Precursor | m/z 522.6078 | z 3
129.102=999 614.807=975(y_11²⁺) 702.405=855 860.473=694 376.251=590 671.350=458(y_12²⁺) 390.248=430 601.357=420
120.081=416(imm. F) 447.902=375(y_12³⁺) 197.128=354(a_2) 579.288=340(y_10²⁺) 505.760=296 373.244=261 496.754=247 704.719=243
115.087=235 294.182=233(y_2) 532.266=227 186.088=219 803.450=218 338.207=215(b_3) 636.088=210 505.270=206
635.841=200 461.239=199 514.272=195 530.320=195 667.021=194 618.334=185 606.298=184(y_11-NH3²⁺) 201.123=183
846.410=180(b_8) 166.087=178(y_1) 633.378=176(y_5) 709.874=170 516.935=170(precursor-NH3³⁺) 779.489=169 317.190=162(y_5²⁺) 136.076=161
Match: (-17.03)-QLLADHANSPNKKF
Confidence: high
Theoretical neutral mass: 1564.7998 Da | Intensity explained: 35% | Bonds covered: 7 of 13 | Species: Homo sapiens | Neutral mass: 1564.802 Da

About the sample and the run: The sample under study is from Homo sapiens. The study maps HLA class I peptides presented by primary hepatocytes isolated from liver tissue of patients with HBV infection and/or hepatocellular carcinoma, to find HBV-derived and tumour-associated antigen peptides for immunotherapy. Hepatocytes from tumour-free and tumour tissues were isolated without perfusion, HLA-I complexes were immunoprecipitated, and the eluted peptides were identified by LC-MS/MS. Recorded for this sample: extract: HLA-I bound peptides (immunoprecipitation). The peptides were not produced by a protease digestion step. Precursors were fragmented using HCD; instrument: Orbitrap Fusion Lumos.